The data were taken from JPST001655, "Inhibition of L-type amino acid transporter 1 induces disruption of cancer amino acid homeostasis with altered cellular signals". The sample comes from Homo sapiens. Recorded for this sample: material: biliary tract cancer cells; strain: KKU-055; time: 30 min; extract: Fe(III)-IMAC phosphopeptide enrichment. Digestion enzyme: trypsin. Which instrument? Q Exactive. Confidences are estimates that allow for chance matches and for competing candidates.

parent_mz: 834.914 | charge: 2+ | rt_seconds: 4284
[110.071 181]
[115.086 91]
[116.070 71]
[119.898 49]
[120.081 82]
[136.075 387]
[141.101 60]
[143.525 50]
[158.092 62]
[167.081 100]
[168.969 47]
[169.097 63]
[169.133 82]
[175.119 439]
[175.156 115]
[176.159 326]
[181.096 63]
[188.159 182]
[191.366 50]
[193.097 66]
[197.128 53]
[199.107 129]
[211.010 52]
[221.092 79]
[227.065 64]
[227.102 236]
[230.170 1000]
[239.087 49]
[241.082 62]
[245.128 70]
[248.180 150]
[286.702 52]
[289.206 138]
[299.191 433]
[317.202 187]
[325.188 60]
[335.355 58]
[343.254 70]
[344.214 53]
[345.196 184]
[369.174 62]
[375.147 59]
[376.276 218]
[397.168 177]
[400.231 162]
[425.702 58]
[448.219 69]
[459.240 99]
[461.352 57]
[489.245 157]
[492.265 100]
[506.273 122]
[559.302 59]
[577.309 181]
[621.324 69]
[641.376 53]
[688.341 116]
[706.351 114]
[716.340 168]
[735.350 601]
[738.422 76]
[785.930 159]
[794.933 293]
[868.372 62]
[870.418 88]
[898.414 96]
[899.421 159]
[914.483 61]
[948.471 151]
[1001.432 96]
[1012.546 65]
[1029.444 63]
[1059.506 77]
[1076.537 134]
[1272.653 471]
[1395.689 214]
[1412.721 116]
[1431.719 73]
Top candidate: [TMT6plex]-S[Phospho]PVQLEEAPFSR (0.99)
PTMs: a TMT 6/10/11-plex tag on the N-terminus and phosphorylation on S1; Elemental formula: C68[13C]4H115N17[15N]O25P; Monoisotopic mass: 1667.8123 Da; Matched intensity: 33%; Species: Homo sapiens; Order not fixed by the main ion series: P2-V3, L5-E6, P9-S11
Fragment annotation:
immonium F	120.081
y1-NH3	158.092
y1	175.119
intact tag	230.170
internal PVQ	325.188
a1	369.174
b1	397.168
y4-NH3	489.245
y4	506.273
y5-H2O	559.302
y5	577.309
y6-H2O	688.341
y6	706.351
p-H3PO4^2	785.930
y8	948.471
y9-NH3	1059.506
y9	1076.537
y11	1272.653